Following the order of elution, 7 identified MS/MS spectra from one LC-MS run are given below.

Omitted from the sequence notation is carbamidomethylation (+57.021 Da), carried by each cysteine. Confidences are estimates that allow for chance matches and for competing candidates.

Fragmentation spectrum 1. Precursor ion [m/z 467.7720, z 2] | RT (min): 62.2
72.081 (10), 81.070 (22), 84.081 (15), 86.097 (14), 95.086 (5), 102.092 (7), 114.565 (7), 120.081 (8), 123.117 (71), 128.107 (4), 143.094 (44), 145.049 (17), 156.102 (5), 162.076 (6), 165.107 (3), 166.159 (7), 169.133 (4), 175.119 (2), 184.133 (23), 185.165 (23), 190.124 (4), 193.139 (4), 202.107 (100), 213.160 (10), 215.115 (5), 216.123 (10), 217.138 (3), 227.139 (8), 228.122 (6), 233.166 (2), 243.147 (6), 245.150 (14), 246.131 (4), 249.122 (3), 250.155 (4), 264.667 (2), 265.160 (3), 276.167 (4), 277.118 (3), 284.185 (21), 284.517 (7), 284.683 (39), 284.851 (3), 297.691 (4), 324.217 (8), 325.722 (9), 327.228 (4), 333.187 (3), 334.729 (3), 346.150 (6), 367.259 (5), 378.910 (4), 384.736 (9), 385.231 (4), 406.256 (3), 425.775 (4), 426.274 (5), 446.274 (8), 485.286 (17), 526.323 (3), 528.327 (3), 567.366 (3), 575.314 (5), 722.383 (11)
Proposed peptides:
* VLFELTGR (fairly high, 90%)
Mass error: +1.2 ppm; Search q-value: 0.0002
Fragment assignments:
72.081 10 immonium V
81.070 22 unassigned
84.081 15 unassigned
86.097 14 immonium L/I
95.086 5 unassigned
102.092 7 unassigned
114.565 7 unassigned
120.081 8 immonium F
123.117 71 unassigned
128.107 4 unassigned
143.094 44 unassigned
145.049 17 unassigned
156.102 5 unassigned
162.076 6 unassigned
165.107 3 unassigned
166.159 7 unassigned
169.133 4 unassigned
175.119 2 y1
184.133 23 unassigned
185.165 23 a2
190.124 4 unassigned
193.139 4 unassigned
202.107 100 unassigned
213.160 10 b2
215.115 5 y2-NH3
216.123 10 unassigned
217.138 3 unassigned
227.139 8 unassigned
228.122 6 unassigned
233.166 2 unassigned
243.147 6 unassigned
245.150 14 unassigned
246.131 4 unassigned
249.122 3 unassigned
250.155 4 unassigned
264.667 2 unassigned
265.160 3 unassigned
276.167 4 unassigned
277.118 3 unassigned
284.185 21 unassigned
284.517 7 unassigned
284.683 39 unassigned
284.851 3 unassigned
297.691 4 unassigned
324.217 8 unassigned
325.722 9 unassigned
327.228 4 unassigned
333.187 3 y3
334.729 3 unassigned
346.150 6 unassigned
367.259 5 unassigned
378.910 4 unassigned
384.736 9 unassigned
385.231 4 unassigned
406.256 3 unassigned
425.775 4 unassigned
426.274 5 unassigned
446.274 8 y4
485.286 17 unassigned
526.323 3 unassigned
528.327 3 unassigned
567.366 3 unassigned
575.314 5 y5
722.383 11 y6

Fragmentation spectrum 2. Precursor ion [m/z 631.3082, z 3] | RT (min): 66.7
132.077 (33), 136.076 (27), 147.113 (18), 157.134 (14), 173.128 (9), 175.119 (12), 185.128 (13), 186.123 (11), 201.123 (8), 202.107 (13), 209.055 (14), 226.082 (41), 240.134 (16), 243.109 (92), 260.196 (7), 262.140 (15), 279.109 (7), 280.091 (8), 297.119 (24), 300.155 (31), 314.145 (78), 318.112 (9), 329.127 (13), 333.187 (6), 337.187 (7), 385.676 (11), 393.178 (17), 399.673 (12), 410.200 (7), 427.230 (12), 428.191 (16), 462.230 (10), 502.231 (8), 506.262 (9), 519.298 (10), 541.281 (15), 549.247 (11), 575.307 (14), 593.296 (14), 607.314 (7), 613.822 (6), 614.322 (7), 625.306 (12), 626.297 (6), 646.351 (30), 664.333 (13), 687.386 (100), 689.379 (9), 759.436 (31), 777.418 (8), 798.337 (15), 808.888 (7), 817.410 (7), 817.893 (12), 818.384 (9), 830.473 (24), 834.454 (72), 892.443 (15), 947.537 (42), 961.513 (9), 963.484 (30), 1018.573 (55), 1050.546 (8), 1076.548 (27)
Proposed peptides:
* EKEEYHLADLASLMDK (high, 99%)
Mass error: -0.3 ppm; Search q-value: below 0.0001
Fragment assignments:
132.077 33 unassigned
136.076 27 immonium Y
147.113 18 y1
157.134 14 unassigned
173.128 9 unassigned
175.119 12 unassigned
185.128 13 unassigned
186.123 11 unassigned
201.123 8 unassigned
202.107 13 unassigned
209.055 14 unassigned
226.082 41 unassigned
240.134 16 b2-H2O
243.109 92 unassigned
260.196 7 unassigned
262.140 15 y2
279.109 7 unassigned
280.091 8 unassigned
297.119 24 unassigned
300.155 31 internal LAD
314.145 78 unassigned
318.112 9 unassigned
329.127 13 unassigned
333.187 6 unassigned
337.187 7 unassigned
385.676 11 unassigned
393.178 17 y3
399.673 12 b6-H2O²⁺
410.200 7 unassigned
427.230 12 unassigned
428.191 16 unassigned
462.230 10 unassigned
502.231 8 unassigned
506.262 9 y4
519.298 10 unassigned
541.281 15 unassigned
549.247 11 b9-H2O²⁺
575.307 14 unassigned
593.296 14 y5
607.314 7 y11²⁺
613.822 6 unassigned
614.322 7 unassigned
625.306 12 precursor-H2O³⁺
626.297 6 unassigned
646.351 30 unassigned
664.333 13 y6
687.386 100 unassigned
689.379 9 unassigned
759.436 31 unassigned
777.418 8 y7
798.337 15 b6-H2O
808.888 7 y14-H2O²⁺
817.410 7 unassigned
817.893 12 y14²⁺
818.384 9 unassigned
830.473 24 unassigned
834.454 72 unassigned
892.443 15 y8
947.537 42 unassigned
961.513 9 unassigned
963.484 30 y9
1018.573 55 unassigned
1050.546 8 unassigned
1076.548 27 unassigned

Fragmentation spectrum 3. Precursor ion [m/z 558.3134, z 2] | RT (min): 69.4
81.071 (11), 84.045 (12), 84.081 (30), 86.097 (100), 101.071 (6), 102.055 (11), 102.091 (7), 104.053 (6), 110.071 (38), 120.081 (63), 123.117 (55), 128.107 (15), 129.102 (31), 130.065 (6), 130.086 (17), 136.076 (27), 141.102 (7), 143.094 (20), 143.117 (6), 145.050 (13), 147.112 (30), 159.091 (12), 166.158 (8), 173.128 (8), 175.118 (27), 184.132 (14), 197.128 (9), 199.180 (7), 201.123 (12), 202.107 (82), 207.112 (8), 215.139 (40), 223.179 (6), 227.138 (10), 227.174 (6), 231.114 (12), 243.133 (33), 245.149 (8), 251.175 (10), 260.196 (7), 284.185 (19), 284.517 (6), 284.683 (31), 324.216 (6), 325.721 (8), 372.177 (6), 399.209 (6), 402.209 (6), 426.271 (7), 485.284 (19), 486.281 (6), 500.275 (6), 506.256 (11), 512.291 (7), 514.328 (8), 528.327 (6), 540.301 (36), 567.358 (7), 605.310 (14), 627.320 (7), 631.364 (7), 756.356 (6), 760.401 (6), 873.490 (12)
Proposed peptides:
* LELELEELK (high, 98%)
Mass error: +0.1 ppm; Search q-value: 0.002
Fragment assignments:
81.071 11 unassigned
84.045 12 immonium E-H2O
84.081 30 immonium K-NH3
86.097 100 immonium L/I
101.071 6 unassigned
102.055 11 immonium E
102.091 7 unassigned
104.053 6 unassigned
110.071 38 unassigned
120.081 63 unassigned
123.117 55 unassigned
128.107 15 unassigned
129.102 31 y1-H2O
130.065 6 unassigned
130.086 17 y1-NH3
136.076 27 unassigned
141.102 7 unassigned
143.094 20 unassigned
143.117 6 unassigned
145.050 13 unassigned
147.112 30 y1
159.091 12 unassigned
166.158 8 unassigned
173.128 8 unassigned
175.118 27 unassigned
184.132 14 unassigned
197.128 9 unassigned
199.180 7 unassigned
201.123 12 unassigned
202.107 82 unassigned
207.112 8 unassigned
215.139 40 a2
223.179 6 unassigned
227.138 10 unassigned
227.174 6 unassigned
231.114 12 unassigned
243.133 33 b2
245.149 8 unassigned
251.175 10 unassigned
260.196 7 y2
284.185 19 unassigned
284.517 6 unassigned
284.683 31 unassigned
324.216 6 unassigned
325.721 8 unassigned
372.177 6 internal ELE
399.209 6 unassigned
402.209 6 unassigned
426.271 7 unassigned
485.284 19 unassigned
486.281 6 unassigned
500.275 6 unassigned
506.256 11 unassigned
512.291 7 unassigned
514.328 8 unassigned
528.327 6 unassigned
540.301 36 unassigned
567.358 7 unassigned
605.310 14 unassigned
627.320 7 unassigned
631.364 7 y5
756.356 6 unassigned
760.401 6 y6
873.490 12 y7

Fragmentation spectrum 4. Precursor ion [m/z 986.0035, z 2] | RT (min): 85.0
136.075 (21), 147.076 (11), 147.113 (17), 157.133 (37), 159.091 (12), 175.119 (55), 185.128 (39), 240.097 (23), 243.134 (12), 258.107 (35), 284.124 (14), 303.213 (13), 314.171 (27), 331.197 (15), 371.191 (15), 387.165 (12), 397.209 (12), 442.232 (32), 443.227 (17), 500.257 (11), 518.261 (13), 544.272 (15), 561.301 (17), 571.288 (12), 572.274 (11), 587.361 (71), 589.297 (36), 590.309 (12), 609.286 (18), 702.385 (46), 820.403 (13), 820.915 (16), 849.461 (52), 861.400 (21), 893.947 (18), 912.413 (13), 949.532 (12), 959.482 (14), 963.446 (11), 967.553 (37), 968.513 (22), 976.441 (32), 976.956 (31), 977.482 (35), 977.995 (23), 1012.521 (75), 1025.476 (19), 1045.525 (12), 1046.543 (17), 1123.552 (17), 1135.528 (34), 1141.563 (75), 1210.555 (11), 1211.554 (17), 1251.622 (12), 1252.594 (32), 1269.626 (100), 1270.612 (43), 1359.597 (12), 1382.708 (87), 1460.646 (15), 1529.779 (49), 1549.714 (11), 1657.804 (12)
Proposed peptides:
* ALEQFLQEYFDGNLKR (high, 99%)
Mass error: +1.4 ppm; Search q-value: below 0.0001
Fragment assignments:
136.075 21 immonium Y
147.076 11 unassigned
147.113 17 unassigned
157.133 37 a2
159.091 12 unassigned
175.119 55 y1
185.128 39 b2
240.097 23 internal EQ-H2O
243.134 12 internal LE
258.107 35 internal EQ
284.124 14 unassigned
303.213 13 y2
314.171 27 b3
331.197 15 unassigned
371.191 15 internal LEQ
387.165 12 unassigned
397.209 12 unassigned
442.232 32 b4
443.227 17 unassigned
500.257 11 unassigned
518.261 13 internal LEQF
544.272 15 unassigned
561.301 17 a5
571.288 12 y9²⁺
572.274 11 b5-NH3
587.361 71 y5
589.297 36 b5
590.309 12 unassigned
609.286 18 unassigned
702.385 46 b6
820.403 13 y13-H2O²⁺
820.915 16 y13-NH3²⁺
849.461 52 y7
861.400 21 unassigned
893.947 18 y14²⁺
912.413 13 unassigned
949.532 12 unassigned
959.482 14 b8
963.446 11 unassigned
967.553 37 unassigned
968.513 22 unassigned
976.441 32 unassigned
976.956 31 unassigned
977.482 35 precursor-NH3²⁺
977.995 23 unassigned
1012.521 75 y8
1025.476 19 unassigned
1045.525 12 unassigned
1046.543 17 unassigned
1123.552 17 y9-H2O
1135.528 34 unassigned
1141.563 75 y9
1210.555 11 unassigned
1211.554 17 unassigned
1251.622 12 b10-H2O
1252.594 32 b10-NH3
1269.626 100 b10
1270.612 43 unassigned
1359.597 12 unassigned
1382.708 87 y11
1460.646 15 unassigned
1529.779 49 y12
1549.714 11 unassigned
1657.804 12 y13

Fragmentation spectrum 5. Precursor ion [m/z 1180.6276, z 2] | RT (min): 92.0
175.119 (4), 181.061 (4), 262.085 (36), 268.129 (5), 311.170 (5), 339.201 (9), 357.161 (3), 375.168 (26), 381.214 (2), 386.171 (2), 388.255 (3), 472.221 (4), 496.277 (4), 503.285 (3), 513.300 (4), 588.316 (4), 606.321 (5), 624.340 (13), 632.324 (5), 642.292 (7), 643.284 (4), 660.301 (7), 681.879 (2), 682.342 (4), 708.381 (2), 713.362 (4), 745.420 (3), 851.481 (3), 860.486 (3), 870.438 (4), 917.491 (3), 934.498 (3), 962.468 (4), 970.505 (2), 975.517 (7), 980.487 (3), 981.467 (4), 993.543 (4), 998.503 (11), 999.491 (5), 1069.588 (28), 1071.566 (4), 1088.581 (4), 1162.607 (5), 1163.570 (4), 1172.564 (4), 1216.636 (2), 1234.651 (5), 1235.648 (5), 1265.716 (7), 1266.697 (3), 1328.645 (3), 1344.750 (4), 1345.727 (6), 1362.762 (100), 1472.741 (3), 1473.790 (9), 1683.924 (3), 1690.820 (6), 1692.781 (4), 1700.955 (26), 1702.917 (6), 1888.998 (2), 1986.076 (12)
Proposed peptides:
* NM[Oxidation]LPSTPLQPPVPNLLEDIQK (high, 99%)
Mass error: -2.2 ppm; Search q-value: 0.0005
Fragment assignments:
175.119 4 unassigned
181.061 4 unassigned
262.085 36 b2
268.129 5 unassigned
311.170 5 b3-CH4SO
339.201 9 internal PLQ
357.161 3 b3-H2O
375.168 26 b3
381.214 2 unassigned
386.171 2 unassigned
388.255 3 y3
472.221 4 b4
496.277 4 internal PSTPL
503.285 3 y4
513.300 4 unassigned
588.316 4 unassigned
606.321 5 unassigned
624.340 13 unassigned
632.324 5 y5
642.292 7 b6-H2O
643.284 4 b6-NH3
660.301 7 b6
681.879 2 y12²⁺
682.342 4 internal PNLLED
708.381 2 unassigned
713.362 4 unassigned
745.420 3 y6
851.481 3 unassigned
860.486 3 unassigned
870.438 4 b8
917.491 3 unassigned
934.498 3 b9-CH4SO
962.468 4 unassigned
970.505 2 a9
975.517 7 unassigned
980.487 3 b9-H2O
981.467 4 b9-NH3
993.543 4 y18²⁺
998.503 11 b9
999.491 5 unassigned
1069.588 28 y9
1071.566 4 unassigned
1088.581 4 unassigned
1162.607 5 unassigned
1163.570 4 unassigned
1172.564 4 unassigned
1216.636 2 unassigned
1234.651 5 unassigned
1235.648 5 unassigned
1265.716 7 y11
1266.697 3 unassigned
1328.645 3 unassigned
1344.750 4 y12-H2O
1345.727 6 y12-NH3
1362.762 100 y12
1472.741 3 unassigned
1473.790 9 y13-NH3
1683.924 3 y15-NH3
1690.820 6 unassigned
1692.781 4 unassigned
1700.955 26 y15
1702.917 6 unassigned
1888.998 2 unassigned
1986.076 12 y18

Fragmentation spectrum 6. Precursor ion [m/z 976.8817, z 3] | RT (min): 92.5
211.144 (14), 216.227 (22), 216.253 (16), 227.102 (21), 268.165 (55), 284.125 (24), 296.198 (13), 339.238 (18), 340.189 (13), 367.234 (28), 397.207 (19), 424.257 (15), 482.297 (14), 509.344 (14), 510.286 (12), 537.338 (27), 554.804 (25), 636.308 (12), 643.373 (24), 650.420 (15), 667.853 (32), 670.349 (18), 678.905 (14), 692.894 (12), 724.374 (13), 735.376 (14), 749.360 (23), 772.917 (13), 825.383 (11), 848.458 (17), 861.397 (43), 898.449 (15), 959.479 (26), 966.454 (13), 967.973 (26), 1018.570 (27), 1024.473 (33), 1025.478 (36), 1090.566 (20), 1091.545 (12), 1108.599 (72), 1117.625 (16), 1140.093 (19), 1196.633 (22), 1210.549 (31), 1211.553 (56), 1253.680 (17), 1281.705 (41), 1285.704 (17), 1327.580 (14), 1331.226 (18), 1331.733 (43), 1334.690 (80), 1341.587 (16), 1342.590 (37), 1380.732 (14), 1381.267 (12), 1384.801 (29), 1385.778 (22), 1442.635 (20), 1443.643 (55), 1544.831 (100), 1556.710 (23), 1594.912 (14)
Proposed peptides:
* APVVGILVLDGHNVPLPEPLEVAHDLSK (fairly high, 90%)
Mass error: +3.8 ppm; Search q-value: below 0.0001
Fragment assignments:
211.144 14 internal PL
216.227 22 unassigned
216.253 16 unassigned
227.102 21 internal PE
268.165 55 b3
284.125 24 unassigned
296.198 13 internal PVV
339.238 18 a4
340.189 13 unassigned
367.234 28 b4
397.207 19 unassigned
424.257 15 b5
482.297 14 unassigned
509.344 14 a6
510.286 12 unassigned
537.338 27 b6
554.804 25 y10²⁺
636.308 12 unassigned
643.373 24 b13²⁺
650.420 15 b7
667.853 32 y12²⁺
670.349 18 y6
678.905 14 unassigned
692.894 12 b14²⁺
724.374 13 unassigned
735.376 14 unassigned
749.360 23 unassigned
772.917 13 y14²⁺
825.383 11 unassigned
848.458 17 unassigned
861.397 43 unassigned
898.449 15 y8
959.479 26 unassigned
966.454 13 unassigned
967.973 26 unassigned
1018.570 27 unassigned
1024.473 33 unassigned
1025.478 36 unassigned
1090.566 20 y20²⁺
1091.545 12 unassigned
1108.599 72 y10
1117.625 16 unassigned
1140.093 19 y21²⁺
1196.633 22 y22²⁺
1210.549 31 unassigned
1211.553 56 unassigned
1253.680 17 unassigned
1281.705 41 y24²⁺
1285.704 17 b13
1327.580 14 unassigned
1331.226 18 y25²⁺
1331.733 43 y25²⁺ M+1
1334.690 80 y12
1341.587 16 unassigned
1342.590 37 unassigned
1380.732 14 unassigned
1381.267 12 unassigned
1384.801 29 b14
1385.778 22 unassigned
1442.635 20 unassigned
1443.643 55 unassigned
1544.831 100 y14
1556.710 23 unassigned
1594.912 14 b16
Probably mixed in: GPELLTM[Oxidation]WFGESEANVR (2+), giving b3 284.13, b4 397.21, y11 1341.59, y12 1442.64

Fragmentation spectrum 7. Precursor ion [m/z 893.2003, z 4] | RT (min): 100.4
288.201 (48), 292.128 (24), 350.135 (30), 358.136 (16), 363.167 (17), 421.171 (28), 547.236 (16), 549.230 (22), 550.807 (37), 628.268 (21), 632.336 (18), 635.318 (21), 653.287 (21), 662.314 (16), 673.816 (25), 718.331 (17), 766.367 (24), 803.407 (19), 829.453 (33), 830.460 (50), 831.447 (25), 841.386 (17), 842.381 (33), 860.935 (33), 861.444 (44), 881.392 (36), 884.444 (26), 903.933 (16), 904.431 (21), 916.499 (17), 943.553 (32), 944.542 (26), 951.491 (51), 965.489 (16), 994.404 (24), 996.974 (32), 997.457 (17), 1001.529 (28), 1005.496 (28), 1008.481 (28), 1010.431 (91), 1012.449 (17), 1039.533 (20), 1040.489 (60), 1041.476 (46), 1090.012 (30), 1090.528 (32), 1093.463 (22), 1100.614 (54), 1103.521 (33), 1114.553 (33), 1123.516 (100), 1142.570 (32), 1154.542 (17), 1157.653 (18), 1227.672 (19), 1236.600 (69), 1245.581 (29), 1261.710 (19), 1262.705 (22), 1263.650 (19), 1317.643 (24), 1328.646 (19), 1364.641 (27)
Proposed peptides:
* DKHPELPLAVYQVSGEFAM[Oxidation]LWHGAQAGAFDLR (fairly high, 90%)
Mass error: +4.5 ppm; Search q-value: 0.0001
Fragment assignments:
288.201 48 y2
292.128 24 unassigned
350.135 30 unassigned
358.136 16 unassigned
363.167 17 unassigned
421.171 28 internal SGEF
547.236 16 unassigned
549.230 22 unassigned
550.807 37 b10²⁺
628.268 21 unassigned
632.336 18 b11²⁺
635.318 21 unassigned
653.287 21 unassigned
662.314 16 unassigned
673.816 25 unassigned
718.331 17 unassigned
766.367 24 unassigned
803.407 19 unassigned
829.453 33 unassigned
830.460 50 unassigned
831.447 25 unassigned
841.386 17 unassigned
842.381 33 unassigned
860.935 33 unassigned
861.444 44 unassigned
881.392 36 unassigned
884.444 26 unassigned
903.933 16 y16²⁺
904.431 21 y16²⁺ M+1
916.499 17 unassigned
943.553 32 unassigned
944.542 26 unassigned
951.491 51 unassigned
965.489 16 unassigned
994.404 24 unassigned
996.974 32 y18²⁺
997.457 17 unassigned
1001.529 28 b9
1005.496 28 y10
1008.481 28 y19-CH4SO²⁺
1010.431 91 unassigned
1012.449 17 unassigned
1039.533 20 unassigned
1040.489 60 y19²⁺
1041.476 46 unassigned
1090.012 30 y20²⁺
1090.528 32 unassigned
1093.463 22 unassigned
1100.614 54 b10
1103.521 33 unassigned
1114.553 33 unassigned
1123.516 100 unassigned
1142.570 32 y11
1154.542 17 unassigned
1157.653 18 unassigned
1227.672 19 unassigned
1236.600 69 unassigned
1245.581 29 unassigned
1261.710 19 unassigned
1262.705 22 unassigned
1263.650 19 b11
1317.643 24 unassigned
1328.646 19 y12
1364.641 27 unassigned
Probably mixed in: HGEEVTPEDVLSAAMYPDVFAQFK (3+), giving b6 653.29, y8 951.49, b9 994.40, y9 1114.55, y10 1245.58

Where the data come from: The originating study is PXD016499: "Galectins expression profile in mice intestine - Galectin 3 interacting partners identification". The material is from Mus musculus. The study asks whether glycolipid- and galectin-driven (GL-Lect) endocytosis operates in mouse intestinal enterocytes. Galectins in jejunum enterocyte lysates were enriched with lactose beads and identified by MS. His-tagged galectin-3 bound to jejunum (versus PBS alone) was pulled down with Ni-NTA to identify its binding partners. The proteins had been digested by trypsin. These are HCD spectra.